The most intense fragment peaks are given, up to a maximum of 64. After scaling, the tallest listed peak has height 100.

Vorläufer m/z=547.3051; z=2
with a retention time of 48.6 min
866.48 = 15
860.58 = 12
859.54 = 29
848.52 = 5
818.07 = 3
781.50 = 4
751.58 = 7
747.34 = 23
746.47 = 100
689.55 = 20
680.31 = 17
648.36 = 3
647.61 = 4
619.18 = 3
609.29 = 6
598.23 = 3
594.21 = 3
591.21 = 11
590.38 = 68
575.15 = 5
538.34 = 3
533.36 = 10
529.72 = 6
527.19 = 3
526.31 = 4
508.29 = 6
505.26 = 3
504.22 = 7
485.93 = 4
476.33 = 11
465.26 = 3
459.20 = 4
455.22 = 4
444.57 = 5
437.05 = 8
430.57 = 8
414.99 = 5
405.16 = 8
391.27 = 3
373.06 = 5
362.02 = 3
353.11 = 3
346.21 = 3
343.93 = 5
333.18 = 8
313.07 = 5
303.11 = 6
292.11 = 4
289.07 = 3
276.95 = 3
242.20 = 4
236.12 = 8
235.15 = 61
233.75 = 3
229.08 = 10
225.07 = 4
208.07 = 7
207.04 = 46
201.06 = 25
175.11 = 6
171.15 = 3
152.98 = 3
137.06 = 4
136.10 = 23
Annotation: y1+ +R at 175.11, y3+ +GT at 333.18, y5+ +SL at 533.36, y6+ +G at 590.38, y7+ +V at 689.55, y8+ +G at 746.47, y9+ +I at 859.54, y9++ at 430.57, b2+ +AY at 235.15, b4+ +IG at 405.16, b7+ +VGS at 648.36, a2+ at 207.04, a5+ at 476.33, Imm-Y at 136.10, y6+ isotope at 591.21, y8+ isotope at 747.34, y9+ isotope at 860.58
Ranking:
  AYIGVGSLGTR 99%
Modified residues: none
Molecular formula: C48H80N14O15
Calculated monoisotopic mass: 1092.5928 Da
Precursor error: +2.6 ppm
Intensity explained: 64%
Bond coverage: 8 of 10
Order not fixed by the main ion series: A1-Y2, G9-T10

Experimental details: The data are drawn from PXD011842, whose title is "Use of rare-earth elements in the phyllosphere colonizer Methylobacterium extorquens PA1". organism=Methylorubrum extorquens PA1. The sample: strain: PA1; material: bacterial cells; setting: in planta (Arabidopsis thaliana phyllosphere). Cleavage enzyme: trypsin. Tandem mass spectra were obtained on Orbitrap Fusion by means of HCD fragmentation. Fragment m/z values are accurate only to about 0.5.